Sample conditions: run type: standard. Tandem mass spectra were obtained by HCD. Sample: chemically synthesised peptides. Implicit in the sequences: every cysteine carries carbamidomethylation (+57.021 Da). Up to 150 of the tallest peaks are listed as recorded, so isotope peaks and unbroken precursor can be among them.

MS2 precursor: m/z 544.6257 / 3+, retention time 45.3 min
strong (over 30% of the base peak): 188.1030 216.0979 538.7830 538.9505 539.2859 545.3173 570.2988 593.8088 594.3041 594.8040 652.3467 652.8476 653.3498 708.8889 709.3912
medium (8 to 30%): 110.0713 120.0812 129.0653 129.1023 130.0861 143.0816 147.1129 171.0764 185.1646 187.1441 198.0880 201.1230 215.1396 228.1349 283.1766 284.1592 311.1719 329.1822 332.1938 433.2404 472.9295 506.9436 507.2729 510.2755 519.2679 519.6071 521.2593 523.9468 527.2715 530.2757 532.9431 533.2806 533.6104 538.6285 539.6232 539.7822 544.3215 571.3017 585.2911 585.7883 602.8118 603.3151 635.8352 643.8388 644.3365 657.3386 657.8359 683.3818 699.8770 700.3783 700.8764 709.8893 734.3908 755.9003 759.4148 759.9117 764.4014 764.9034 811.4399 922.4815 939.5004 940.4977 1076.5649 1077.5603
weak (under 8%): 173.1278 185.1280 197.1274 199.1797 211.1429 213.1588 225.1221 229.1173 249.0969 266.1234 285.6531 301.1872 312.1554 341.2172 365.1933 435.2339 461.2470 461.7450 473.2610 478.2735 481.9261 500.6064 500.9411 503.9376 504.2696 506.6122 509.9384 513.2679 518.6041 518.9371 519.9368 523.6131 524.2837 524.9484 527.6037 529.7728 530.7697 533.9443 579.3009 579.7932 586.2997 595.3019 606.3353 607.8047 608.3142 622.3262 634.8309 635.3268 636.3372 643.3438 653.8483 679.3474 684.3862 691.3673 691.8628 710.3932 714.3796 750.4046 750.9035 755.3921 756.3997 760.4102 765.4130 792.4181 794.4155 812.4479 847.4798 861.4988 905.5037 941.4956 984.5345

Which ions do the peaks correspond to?
H immonium	110.0713
y1-18	129.1023
y1-17	130.0861
y1	147.1129
int. LV-28	185.1646
int. TL-28	187.1441
a2	188.1030
int. TL-18	197.1274
b2-18	198.0880
int. LV	213.1588
int. TL	215.1396
b2	216.0979
int. VQ	228.1349
int. QH	266.1234
y5^2+	285.6531
a3	301.1872
b3-18	311.1719
b3-17	312.1554
b3	329.1822
y3	332.1938
int. LVQ	341.2172
int. VQH	365.1933
y4	433.2404
y11^3+	435.2339
y8-18^2+	461.2470
y8-18^2+ 13C	461.7450
y12^3+	472.9295
y12^3+ 13C	473.2610
int. LVQH	478.2735
y13^3+	506.6122
y13^3+ 13C	506.9436
y9-18^2+	529.7728
y9-17^2+	530.2757
y9^2+	538.7830
precursor-17^3+	538.9505
b5-17	539.2859
y5	570.2988
y5 13C	571.3017
y10-18^2+	593.8088
y10-17^2+	594.3041
y10-17^2+ 13C	594.8040
y10-17^2+ 13C2	595.3019
y10^2+	602.8118
y10^2+ 13C	603.3151
y11-18^2+	643.3438
y11-17^2+	643.8388
y11-17^2+ 13C	644.3365
y11^2+	652.3467
y11^2+ 13C	652.8476
y11^2+ 13C2	653.3498
y11^2+ 13C3	653.8483
b12^2+	679.3474
y6	683.3818
y6 13C	684.3862
y12-18^2+	699.8770
y12-17^2+	700.3783
y12-17^2+ 13C	700.8764
y12^2+	708.8889
y12^2+ 13C	709.3912
y12^2+ 13C2	709.8893
y12^2+ 13C3	710.3932
y13-18^2+	750.4046
y13-18^2+ 13C	750.9035
y13^2+	759.4148
y13^2+ 13C	759.9117
y13^2+ 13C2	760.4102
y7-17	794.4155
y7	811.4399
y7 13C	812.4479
y8-17	922.4815
y8	939.5004
y8 13C	940.4977
y8 13C2	941.4956
y9	1076.5649
y9 13C	1077.5603

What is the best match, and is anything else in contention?
NTLVQHQQIHTGQK [high, 99%]